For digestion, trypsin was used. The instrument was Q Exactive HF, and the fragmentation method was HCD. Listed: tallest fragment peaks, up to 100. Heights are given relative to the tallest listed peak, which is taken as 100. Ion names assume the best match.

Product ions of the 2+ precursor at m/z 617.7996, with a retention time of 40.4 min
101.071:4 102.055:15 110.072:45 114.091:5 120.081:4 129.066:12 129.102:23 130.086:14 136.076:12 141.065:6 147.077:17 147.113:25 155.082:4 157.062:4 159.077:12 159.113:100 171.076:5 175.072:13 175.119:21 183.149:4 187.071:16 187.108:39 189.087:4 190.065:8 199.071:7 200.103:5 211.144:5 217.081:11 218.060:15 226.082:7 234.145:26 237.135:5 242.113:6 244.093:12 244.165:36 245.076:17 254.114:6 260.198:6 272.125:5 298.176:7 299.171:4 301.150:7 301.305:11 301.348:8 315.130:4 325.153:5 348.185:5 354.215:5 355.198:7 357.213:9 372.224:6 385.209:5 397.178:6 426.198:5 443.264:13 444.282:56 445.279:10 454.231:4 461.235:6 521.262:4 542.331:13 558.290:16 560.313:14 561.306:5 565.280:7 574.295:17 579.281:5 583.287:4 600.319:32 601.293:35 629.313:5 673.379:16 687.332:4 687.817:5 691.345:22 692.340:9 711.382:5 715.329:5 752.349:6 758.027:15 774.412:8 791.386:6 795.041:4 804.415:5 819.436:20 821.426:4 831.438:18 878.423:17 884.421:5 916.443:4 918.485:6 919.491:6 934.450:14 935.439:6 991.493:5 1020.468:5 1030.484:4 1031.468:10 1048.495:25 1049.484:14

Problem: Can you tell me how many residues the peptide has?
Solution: 12 residues long.

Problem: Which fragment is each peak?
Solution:
147.113  y1 +K
244.165  y2 +P
372.224  y3 +Q
443.264  y4 +A
542.331  y5 +V
673.379  y6 +M
774.412  y7 +T
831.438  y8 +G
934.450  y9 +C
1048.495  y10 +N
187.108  b2 +SV
301.150  b3 +N
129.102  y1-18
130.086  y1-17
354.215  y3-18
355.198  y3-17
916.443  y9-18
1030.484  y10-18
1031.468  y10-17
565.280  y11-18^2+
159.113  a2
299.171  int(VAQ)
101.071  Q immonium

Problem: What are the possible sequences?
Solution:
  SVNCGTMVAQPK (99%)

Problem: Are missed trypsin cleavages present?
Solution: There are none.

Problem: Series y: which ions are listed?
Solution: y1, y2, y3, y4, y5, y6, y7, y8, y9 and y10.

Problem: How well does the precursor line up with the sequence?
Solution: From the calculated m/z, 617.7996, an error of +0.1 ppm follows.